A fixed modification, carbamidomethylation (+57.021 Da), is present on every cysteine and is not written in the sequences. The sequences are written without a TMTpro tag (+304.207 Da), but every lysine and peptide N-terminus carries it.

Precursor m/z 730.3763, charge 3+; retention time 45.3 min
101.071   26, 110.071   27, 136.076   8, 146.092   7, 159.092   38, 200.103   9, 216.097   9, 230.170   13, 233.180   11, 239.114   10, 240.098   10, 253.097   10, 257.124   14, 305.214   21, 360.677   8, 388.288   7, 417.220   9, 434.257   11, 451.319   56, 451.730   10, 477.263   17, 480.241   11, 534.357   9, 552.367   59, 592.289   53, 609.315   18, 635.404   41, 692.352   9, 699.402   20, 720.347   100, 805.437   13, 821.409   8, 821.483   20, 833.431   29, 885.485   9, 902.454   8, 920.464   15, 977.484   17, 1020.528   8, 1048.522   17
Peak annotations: y1 +K at 451.319 | y2 +T at 552.367 | y3 +M[+15.9949] at 699.402 | y4 +W at 885.485 | b2 +GD at 477.263 | b3 +D at 592.289 | b4 +Q at 720.347 | b5 +L at 833.431 | b6 +S at 920.464 | b7 +G at 977.484 | b8 +A at 1048.522 | y2-H2O at 534.357 | y3-CH4SO at 635.404 | y4-CH4SO at 821.483 | b6-H2O at 902.454 | a4 at 692.352 | a5 at 805.437 | a8 at 1020.528 | int AQ at 200.103 | int SGA at 216.097 | int QQ at 257.124 | immonium Q at 101.071 | immonium W at 159.092 | cleaved tag at 305.214
Putative peptide: GDDQLSGAQQWM[+15.9949]TK - 0.99
Modified residues: oxidation on M12
Formula: C81[13C]14H151N21[15N]4O31S
Monoisotopic mass: 2188.1080 Da
Error: -0.4 ppm
Intensity explained: 78%
Bond coverage: 11 of 13
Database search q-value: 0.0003
From protein: Proline-rich protein PRCC (PRCC, Q92733)
Position in protein: 415-428
Taxon: Homo sapiens
Measured neutral mass: 2188.107 Da

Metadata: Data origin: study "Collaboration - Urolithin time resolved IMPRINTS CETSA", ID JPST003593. organism=Homo sapiens. Time-resolved IMPRINTS-CETSA was used to profile changes in protein thermal stability and abundance in HEK293 cells treated with urolithin. Cells from three biological replicates treated with DMSO or urolithin for 30 min, 2 h, 6 h and 12 h were heated and multiplexed with TMT16 labels, and each multiplex was fractionated before LC-MS. Experimental condition: strain: HEK293; material: cells; fraction: 8. The proteins were cleaved with trypsin. The instrument was Q Exactive, and the fragmentation method was HCD.